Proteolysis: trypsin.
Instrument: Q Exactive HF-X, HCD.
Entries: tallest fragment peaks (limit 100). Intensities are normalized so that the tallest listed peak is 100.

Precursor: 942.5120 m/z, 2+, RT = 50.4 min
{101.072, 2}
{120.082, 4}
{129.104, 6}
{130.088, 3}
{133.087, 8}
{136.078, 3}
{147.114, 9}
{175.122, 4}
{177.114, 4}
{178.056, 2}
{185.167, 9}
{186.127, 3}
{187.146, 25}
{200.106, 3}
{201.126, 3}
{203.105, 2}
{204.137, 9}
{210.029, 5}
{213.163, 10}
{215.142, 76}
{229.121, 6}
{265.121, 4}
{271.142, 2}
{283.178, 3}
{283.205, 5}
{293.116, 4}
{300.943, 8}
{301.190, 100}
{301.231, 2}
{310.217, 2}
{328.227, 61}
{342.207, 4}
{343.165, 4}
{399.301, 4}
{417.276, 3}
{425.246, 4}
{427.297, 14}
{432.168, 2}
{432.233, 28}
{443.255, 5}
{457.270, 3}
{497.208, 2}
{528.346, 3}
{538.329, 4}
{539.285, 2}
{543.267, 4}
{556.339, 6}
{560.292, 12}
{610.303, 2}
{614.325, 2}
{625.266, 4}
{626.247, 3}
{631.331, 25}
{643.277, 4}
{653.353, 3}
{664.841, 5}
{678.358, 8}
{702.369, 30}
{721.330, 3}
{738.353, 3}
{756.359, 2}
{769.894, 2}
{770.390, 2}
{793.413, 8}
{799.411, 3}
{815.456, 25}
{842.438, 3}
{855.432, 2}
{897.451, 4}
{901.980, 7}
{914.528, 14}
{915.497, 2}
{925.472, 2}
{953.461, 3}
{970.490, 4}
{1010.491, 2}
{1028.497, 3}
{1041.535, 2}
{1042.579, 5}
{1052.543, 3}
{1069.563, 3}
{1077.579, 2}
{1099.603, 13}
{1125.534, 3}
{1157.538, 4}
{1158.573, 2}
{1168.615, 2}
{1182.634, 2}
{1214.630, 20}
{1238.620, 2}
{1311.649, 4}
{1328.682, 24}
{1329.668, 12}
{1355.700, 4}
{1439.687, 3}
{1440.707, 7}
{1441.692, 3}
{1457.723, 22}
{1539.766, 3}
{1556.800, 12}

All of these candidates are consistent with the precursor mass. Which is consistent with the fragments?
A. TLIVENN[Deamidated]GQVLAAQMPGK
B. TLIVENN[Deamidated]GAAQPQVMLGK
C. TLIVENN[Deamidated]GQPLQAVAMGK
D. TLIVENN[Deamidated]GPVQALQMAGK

Candidate A. A count of matched b and y ions gives 23 for A, 14 for B, 16 for C and 14 for D.

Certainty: near certain
Ion assignments: 101.072 is Q immonium | 129.104 is y(1)-H2O | 130.088 is y(1)-NH3 | 147.114 is y(1) | 185.167 is internal-IV-CO | 186.127 is y(2)-H2O | 187.146 is a(2) | 200.106 is internal-AQ | 201.126 is internal-VE-CO | 204.137 is y(2) | 213.163 is internal-IV | 215.142 is b(2) | 229.121 is internal-VE | 271.142 is internal-AAQ | 283.178 is y(3)-H2O | 301.190 is y(3) | 310.217 is b(3)-H2O | 328.227 is b(3) | 342.207 is internal-IVE | 343.165 is internal-VEN | 399.301 is a(4) | 427.297 is b(4) | 432.233 is y(4) | 528.346 is a(5) | 538.329 is b(5)-H2O | 543.267 is y(5)-NH3 | 556.339 is b(5) | 560.292 is y(5) | 631.331 is y(6) | 653.353 is b(6)-NH3 | 664.841 is y(13)^2+ | 702.369 is y(7) | 769.894 is y(15)-H2O^2+ | 770.390 is y(15)-NH3^2+ | 815.456 is y(8) | 842.438 is b(8) | 914.528 is y(9) | 953.461 is b(9)-NH3 | 970.490 is b(9) | 1042.579 is y(10) | 1052.543 is b(10)-NH3 | 1069.563 is b(10) | 1099.603 is y(11) | 1214.630 is y(12) | 1311.649 is y(13)-NH3 | 1328.682 is y(13) | 1440.707 is y(14)-NH3 | 1457.723 is y(14) | 1539.766 is y(15)-NH3 | 1556.800 is y(15)